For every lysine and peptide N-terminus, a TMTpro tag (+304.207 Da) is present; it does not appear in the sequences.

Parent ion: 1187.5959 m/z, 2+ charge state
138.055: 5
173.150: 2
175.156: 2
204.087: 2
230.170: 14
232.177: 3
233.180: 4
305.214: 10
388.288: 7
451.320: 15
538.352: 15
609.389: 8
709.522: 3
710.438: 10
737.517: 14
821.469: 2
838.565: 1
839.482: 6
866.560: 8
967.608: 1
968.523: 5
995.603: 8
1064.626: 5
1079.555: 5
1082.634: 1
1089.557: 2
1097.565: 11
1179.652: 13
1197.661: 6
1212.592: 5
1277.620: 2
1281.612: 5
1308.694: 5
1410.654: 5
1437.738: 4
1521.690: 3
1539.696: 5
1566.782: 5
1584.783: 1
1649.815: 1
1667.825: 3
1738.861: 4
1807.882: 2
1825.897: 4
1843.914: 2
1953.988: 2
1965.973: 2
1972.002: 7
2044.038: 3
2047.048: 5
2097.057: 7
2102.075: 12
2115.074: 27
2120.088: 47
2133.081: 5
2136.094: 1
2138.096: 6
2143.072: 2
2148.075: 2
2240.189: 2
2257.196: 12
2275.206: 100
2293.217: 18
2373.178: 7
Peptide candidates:
#1 KEES(+79.97)DEEETASK (secure)
Modifications: phosphorylation on S4; Precursor error: +0.1 ppm; Share of listed intensity explained: 37%; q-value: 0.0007; Residues whose order the peaks leave open: none
Peak annotations: y1 = 451.320; y2 = 538.352; y3 = 609.389; y4 = 710.438; y5 = 839.482; y6 = 968.523; y7 = 1097.565; y8 = 1212.592; b1 = 737.517; b2 = 866.560; b3 = 995.603; b5 = 1277.620; y5-18 = 821.469; y7-18 = 1079.555; y9-98 = 1281.612; y10-98 = 1410.654; y11-98 = 1539.696; b4-98 = 1064.626; b5-98 = 1179.652; b6-98 = 1308.694; b7-98 = 1437.738; b8-98 = 1566.782; b9-98 = 1667.825; b10-98 = 1738.861; b11-98 = 1825.897; a1 = 709.522; a2 = 838.565; a3 = 967.608; whole tag = 305.214

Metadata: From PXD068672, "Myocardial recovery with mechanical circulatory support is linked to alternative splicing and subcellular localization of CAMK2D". Species sampled: Homo sapiens. Recorded for this sample: material: left ventricular myocardium. Proteolysis was carried out with trypsin. Instrument for these spectra: Q Exactive HF-X. Processing: isotope clusters collapsed and converted to charge 1; other peaks left as measured.